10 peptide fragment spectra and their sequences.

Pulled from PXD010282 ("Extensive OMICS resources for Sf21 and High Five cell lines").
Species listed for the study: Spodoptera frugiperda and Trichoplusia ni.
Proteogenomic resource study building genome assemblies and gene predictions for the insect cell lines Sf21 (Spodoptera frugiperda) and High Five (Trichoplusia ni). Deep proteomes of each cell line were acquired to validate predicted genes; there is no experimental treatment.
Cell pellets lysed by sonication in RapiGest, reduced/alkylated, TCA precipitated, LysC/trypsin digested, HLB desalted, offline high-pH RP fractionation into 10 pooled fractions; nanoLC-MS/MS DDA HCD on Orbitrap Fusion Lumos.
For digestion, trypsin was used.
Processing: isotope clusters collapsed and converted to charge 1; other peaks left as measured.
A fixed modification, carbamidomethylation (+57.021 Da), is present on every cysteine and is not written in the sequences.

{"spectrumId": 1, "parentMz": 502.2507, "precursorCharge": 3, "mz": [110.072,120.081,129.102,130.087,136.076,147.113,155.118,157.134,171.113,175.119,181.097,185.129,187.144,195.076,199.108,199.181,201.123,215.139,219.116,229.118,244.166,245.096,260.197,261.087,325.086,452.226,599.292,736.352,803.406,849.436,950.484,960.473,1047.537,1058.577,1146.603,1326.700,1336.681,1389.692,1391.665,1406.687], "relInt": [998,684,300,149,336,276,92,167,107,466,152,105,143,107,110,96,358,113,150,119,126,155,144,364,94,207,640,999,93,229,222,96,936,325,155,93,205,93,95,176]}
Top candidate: NPM[Oxidation]VPTIHFNYR
Conf.: very strong
Explained intensity: 65%
Peak assignments:
175.119  y1
452.226  y3
599.292  y4
736.352  y5
849.436  y6
950.484  y7
1047.537  y8
1146.603  y9
1326.700  y11-CH4SO
195.076  b2-NH3
171.113  internal PT-CO
181.097  internal PT-H2O
187.144  internal TI-CO
199.108  internal PT
215.139  internal TI
245.096  internal PM[Oxidation]
110.072  imm H
120.081  imm F
136.076  imm Y

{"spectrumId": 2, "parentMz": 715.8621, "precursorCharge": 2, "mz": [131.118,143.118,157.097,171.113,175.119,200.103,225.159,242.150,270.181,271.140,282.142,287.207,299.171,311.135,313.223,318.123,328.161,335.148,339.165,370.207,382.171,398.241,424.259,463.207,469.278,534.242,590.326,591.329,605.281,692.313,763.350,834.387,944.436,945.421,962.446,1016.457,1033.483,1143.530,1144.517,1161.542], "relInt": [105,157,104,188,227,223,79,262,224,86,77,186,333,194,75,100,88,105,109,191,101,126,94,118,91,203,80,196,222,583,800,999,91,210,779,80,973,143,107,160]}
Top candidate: VGLQAQAASAAQCR
Conf.: very strong
Explained intensity: 86%
Peak assignments:
175.119  y1
335.148  y2
463.207  y3
534.242  y4
605.281  y5
692.313  y6
763.350  y7
834.387  y8
962.446  y9
1033.483  y10
1161.542  y11
157.097  b2
270.181  b3
398.241  b4
469.278  b5
318.123  y2-NH3
944.436  y9-H2O
945.421  y9-NH3
1016.457  y10-NH3
1143.530  y11-H2O
1144.517  y11-NH3
143.118  internal GL-CO
171.113  internal GL
200.103  internal QA
242.150  internal LQ
271.140  internal AQA
299.171  internal GLQ
328.161  internal QAQ
370.207  internal GLQA

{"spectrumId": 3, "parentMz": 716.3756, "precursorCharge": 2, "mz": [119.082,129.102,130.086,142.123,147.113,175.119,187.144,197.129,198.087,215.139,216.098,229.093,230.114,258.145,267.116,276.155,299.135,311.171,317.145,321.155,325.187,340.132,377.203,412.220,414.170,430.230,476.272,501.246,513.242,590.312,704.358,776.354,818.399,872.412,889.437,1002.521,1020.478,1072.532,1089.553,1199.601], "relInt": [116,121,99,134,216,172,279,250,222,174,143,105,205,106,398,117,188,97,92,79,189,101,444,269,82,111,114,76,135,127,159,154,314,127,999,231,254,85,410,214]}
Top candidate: LTQSIANNNVTEK
Conf.: very strong
Explained intensity: 78%
Peak assignments:
147.113  y1
276.155  y2
377.203  y3
476.272  y4
590.312  y5
704.358  y6
818.399  y7
889.437  y8
1002.521  y9
1089.553  y10
215.139  b2
430.230  b4
129.102  y1-H2O
130.086  y1-NH3
258.145  y2-H2O
872.412  y8-NH3
1072.532  y10-NH3
1199.601  y11-H2O
197.129  b2-H2O
325.187  b3-H2O
412.220  b4-H2O
187.144  a2
198.087  internal QS-H2O
216.098  internal QS
229.093  internal NN
230.114  internal TQ
299.135  internal TQS-H2O
317.145  internal TQS
414.170  internal ANNN

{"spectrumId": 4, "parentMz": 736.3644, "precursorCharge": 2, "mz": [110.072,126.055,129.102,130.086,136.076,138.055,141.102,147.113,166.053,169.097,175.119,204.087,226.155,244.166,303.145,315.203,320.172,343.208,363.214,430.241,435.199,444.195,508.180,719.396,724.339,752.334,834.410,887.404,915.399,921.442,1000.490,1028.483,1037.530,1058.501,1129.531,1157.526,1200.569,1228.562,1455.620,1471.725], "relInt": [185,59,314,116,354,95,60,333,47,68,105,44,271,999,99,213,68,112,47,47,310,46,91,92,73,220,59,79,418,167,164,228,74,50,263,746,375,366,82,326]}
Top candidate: YRDPGYYLEAPK
Conf.: very strong
Explained intensity: 83%
Peak assignments:
147.113  y1
244.166  y2
315.203  y3
1037.530  y9
320.172  b2
435.199  b3
752.334  b6
915.399  b7
1028.483  b8
1157.526  b9
1228.562  b10
129.102  y1-H2O
130.086  y1-NH3
226.155  y2-H2O
303.145  b2-NH3
724.339  a6
887.404  a7
1000.490  a8
1129.531  a9
1200.569  a10
1471.725  p
141.102  internal AP-CO
169.097  internal AP
136.076  imm Y

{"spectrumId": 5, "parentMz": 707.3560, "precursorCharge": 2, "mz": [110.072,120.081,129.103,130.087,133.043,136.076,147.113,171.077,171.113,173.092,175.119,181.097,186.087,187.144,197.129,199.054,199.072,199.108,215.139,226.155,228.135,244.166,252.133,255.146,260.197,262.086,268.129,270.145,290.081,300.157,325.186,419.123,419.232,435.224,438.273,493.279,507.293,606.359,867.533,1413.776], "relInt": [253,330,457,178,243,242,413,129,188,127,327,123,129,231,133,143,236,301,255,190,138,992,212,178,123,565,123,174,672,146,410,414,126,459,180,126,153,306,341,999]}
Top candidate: CEEQPLNLSVPK
Conf.: strong
Explained intensity: 44%
Peak assignments:
147.113  y1
244.166  y2
867.533  y8
290.081  b2
419.123  b3
129.103  y1-H2O
130.087  y1-NH3
226.155  y2-H2O
133.043  a1
262.086  a2
325.186  internal PLN
438.273  internal PLNL

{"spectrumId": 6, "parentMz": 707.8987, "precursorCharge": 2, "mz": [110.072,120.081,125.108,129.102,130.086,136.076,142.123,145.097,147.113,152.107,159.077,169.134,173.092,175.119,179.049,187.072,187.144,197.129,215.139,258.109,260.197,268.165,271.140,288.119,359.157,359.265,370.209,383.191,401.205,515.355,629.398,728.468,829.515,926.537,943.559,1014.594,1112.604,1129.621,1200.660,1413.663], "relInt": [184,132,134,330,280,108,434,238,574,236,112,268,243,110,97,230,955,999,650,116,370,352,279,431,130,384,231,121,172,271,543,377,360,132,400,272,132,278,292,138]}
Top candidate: LTADANTVNGVVIK
Conf.: very strong
Explained intensity: 85%
Peak assignments:
147.113  y1
260.197  y2
359.265  y3
515.355  y5
629.398  y6
728.468  y7
829.515  y8
943.559  y9
1014.594  y10
1129.621  y11
1200.660  y12
215.139  b2
401.205  b4
129.102  y1-H2O
130.086  y1-NH3
926.537  y9-NH3
1112.604  y11-NH3
197.129  b2-H2O
268.165  b3-H2O
383.191  b4-H2O
187.144  a2
145.097  internal TA-CO
159.077  internal AD-CO
173.092  internal TA
187.072  internal AD
258.109  internal ADA
271.140  internal VNG
288.119  internal TAD
359.157  internal TADA
370.209  internal VNGV

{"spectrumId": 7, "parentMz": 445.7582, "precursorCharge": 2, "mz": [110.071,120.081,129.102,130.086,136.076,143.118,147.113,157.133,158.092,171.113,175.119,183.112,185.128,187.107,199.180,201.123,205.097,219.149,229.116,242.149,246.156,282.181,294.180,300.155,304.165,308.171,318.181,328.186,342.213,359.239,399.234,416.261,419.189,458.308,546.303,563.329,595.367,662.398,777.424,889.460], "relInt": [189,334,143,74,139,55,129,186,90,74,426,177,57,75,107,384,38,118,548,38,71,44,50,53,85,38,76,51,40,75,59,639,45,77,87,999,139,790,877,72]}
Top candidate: IDVFGLAR
Conf.: very strong
Explained intensity: 79%
Peak assignments:
175.119  y1
246.156  y2
359.239  y3
416.261  y4
563.329  y5
662.398  y6
777.424  y7
229.116  b2
328.186  b3
158.092  y1-NH3
342.213  y3-NH3
399.234  y4-NH3
546.303  y5-NH3
201.123  a2
143.118  internal GL-CO
157.133  internal LA-CO
171.113  internal GL
185.128  internal LA
205.097  internal FG
242.149  internal GLA
304.165  internal VFG
318.181  internal FGL
419.189  internal DVFG
120.081  imm F

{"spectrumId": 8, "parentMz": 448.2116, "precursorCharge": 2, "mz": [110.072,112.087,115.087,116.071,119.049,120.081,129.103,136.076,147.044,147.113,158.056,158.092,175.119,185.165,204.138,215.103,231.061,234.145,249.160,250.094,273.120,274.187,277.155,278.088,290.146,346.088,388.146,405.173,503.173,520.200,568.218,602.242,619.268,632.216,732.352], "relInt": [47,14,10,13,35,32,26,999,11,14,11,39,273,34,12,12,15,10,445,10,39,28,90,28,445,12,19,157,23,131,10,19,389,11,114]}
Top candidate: YLVDDDR
Conf.: very strong
Explained intensity: 90%
Peak assignments:
175.119  y1
290.146  y2
405.173  y3
520.200  y4
619.268  y5
732.352  y6
277.155  b2
158.092  y1-NH3
273.120  y2-NH3
388.146  y3-NH3
503.173  y4-NH3
602.242  y5-NH3
249.160  a2
215.103  internal VD
231.061  internal DD
346.088  internal DDD
112.087  imm R-NH3
136.076  imm Y

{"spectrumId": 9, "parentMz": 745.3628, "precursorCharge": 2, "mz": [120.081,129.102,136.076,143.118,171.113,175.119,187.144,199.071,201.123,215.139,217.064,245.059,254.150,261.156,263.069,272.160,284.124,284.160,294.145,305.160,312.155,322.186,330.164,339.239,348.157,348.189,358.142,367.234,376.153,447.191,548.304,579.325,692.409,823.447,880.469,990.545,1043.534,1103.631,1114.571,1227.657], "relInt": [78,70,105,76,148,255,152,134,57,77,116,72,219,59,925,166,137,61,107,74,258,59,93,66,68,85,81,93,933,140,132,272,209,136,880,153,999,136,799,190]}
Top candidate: M[Oxidation]DLAYGMLGSLFR
Conf.: very strong
Explained intensity: 79%
Peak assignments:
175.119  y1
322.186  y2
579.325  y5
692.409  y6
823.447  y7
880.469  y8
1043.534  y9
1114.571  y10
1227.657  y11
263.069  b2
376.153  b3
447.191  b4
305.160  y2-NH3
199.071  b2-CH4SO
245.059  b2-H2O
312.155  b3-CH4SO
358.142  b3-H2O
348.157  a3
143.118  internal LG-CO
171.113  internal LG
201.123  internal SL
348.189  internal LAY
120.081  imm F
136.076  imm Y

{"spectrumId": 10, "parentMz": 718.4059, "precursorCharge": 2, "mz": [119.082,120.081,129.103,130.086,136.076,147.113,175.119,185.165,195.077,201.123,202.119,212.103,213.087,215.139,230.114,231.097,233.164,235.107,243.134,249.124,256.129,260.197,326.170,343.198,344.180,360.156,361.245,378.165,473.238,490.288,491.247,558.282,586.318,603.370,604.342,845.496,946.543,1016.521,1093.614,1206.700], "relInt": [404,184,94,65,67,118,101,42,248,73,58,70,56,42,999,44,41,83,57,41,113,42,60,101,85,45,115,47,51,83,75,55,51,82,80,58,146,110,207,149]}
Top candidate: TQIFTEILETLK
Conf.: very strong
Explained intensity: 65%
Peak assignments:
147.113  y1
260.197  y2
361.245  y3
490.288  y4
603.370  y5
845.496  y7
1093.614  y9
1206.700  y10
230.114  b2
343.198  b3
129.103  y1-H2O
130.086  y1-NH3
212.103  b2-H2O
213.087  b2-NH3
326.170  b3-NH3
473.238  b4-NH3
202.119  a2
215.139  internal TL
231.097  internal TE
243.134  internal EI
249.124  internal FT
344.180  internal TEI
360.156  internal FTE-H2O
378.165  internal FTE
491.247  internal IFTE
120.081  imm F